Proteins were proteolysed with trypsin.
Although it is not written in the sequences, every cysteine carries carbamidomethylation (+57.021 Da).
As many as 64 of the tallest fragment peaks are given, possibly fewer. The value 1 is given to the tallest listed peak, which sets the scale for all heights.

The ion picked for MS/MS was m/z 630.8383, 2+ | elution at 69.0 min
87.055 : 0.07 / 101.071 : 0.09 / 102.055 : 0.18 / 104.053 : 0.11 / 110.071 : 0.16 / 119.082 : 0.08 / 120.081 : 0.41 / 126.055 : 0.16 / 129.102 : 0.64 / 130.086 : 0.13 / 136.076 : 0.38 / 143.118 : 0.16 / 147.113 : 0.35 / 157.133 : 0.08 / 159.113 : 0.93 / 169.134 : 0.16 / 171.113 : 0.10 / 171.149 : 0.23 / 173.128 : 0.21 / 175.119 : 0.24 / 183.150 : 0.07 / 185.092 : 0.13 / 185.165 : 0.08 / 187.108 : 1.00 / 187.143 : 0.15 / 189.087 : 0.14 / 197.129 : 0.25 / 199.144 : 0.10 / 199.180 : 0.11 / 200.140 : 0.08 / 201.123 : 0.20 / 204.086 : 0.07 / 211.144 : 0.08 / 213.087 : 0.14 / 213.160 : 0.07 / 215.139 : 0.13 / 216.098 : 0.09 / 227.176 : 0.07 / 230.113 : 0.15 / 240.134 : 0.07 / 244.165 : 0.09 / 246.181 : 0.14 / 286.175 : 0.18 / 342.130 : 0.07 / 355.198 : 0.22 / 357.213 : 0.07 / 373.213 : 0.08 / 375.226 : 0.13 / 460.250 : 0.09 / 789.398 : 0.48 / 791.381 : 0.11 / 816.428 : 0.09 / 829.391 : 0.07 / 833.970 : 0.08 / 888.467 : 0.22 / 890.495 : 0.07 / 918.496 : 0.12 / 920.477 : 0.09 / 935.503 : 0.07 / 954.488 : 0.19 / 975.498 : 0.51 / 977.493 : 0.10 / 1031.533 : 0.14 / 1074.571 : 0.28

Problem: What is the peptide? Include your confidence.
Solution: {"SVVSVGDEIEVK": "very high"}

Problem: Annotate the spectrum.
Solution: 187.11 = b2, 159.11 = a2, 129.10 = y1-18, 975.50 = y9, 789.40 = y7, 147.11 = y1, 1074.57 = y10, 171.15 = VV-28 internal, 355.20 = b4-18, 888.47 = y8, 102.06 = immonium E, 286.18 = b3, 246.18 = y2, 130.09 = y1-17, 375.23 = y3, 199.14 = VV internal, 357.21 = y3-18